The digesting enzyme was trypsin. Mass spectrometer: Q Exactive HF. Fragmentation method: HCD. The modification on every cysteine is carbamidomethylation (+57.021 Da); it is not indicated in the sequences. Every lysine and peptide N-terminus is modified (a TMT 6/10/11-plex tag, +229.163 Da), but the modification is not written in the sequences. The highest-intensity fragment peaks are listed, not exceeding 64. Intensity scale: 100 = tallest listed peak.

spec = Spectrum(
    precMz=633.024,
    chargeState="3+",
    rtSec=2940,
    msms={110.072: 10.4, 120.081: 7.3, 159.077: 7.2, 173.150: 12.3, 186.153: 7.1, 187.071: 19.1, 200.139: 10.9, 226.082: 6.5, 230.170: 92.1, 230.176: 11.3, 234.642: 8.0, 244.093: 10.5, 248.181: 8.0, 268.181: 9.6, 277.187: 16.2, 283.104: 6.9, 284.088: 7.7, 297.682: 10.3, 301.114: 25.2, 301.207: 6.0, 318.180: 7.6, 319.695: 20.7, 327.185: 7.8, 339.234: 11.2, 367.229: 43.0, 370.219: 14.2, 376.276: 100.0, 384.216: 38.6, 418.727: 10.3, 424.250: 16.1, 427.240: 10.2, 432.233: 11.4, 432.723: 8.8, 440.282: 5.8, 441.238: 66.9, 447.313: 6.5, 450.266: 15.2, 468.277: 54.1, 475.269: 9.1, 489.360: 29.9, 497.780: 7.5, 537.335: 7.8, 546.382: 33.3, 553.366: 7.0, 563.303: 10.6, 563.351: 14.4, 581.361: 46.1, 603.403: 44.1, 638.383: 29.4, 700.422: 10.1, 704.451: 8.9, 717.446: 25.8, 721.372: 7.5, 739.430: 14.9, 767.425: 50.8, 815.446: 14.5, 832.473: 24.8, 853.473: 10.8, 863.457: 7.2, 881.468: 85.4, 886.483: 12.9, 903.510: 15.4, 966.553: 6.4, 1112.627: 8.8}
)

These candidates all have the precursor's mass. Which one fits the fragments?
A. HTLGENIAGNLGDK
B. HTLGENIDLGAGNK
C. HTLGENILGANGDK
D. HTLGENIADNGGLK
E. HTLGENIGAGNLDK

Best fit: D
Matched b and y fragment ions: 14 for A, 13 for B, 13 for C, 18 for D and 13 for E.

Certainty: very strong
Labelled peaks:
376.276	y1
489.360	y2
546.382	y3
603.403	y4
717.446	y5
832.473	y6
903.510	y7
367.229	b1
468.277	b2
234.642	b2++
581.361	b3
638.383	b4
319.695	b4++
767.425	b5
384.216	b5++
881.468	b6
441.238	b6++
497.780	b7++
700.422	y5-NH3
815.446	y6-NH3
886.483	y7-NH3
1112.627	y9-H2O
450.266	b2-H2O
563.351	b3-H2O
863.457	b6-H2O
432.233	b6-H2O++
432.723	b6-NH3++
339.234	a1
440.282	a2
553.366	a3
739.430	a5
853.473	a6
159.077	int(GE-CO)
187.071	int(GE)
226.082	int(EN-H2O)
244.093	int(EN)
283.104	int(GEN-H2O)
301.114	int(GEN)
110.072	H immonium
230.170	whole tag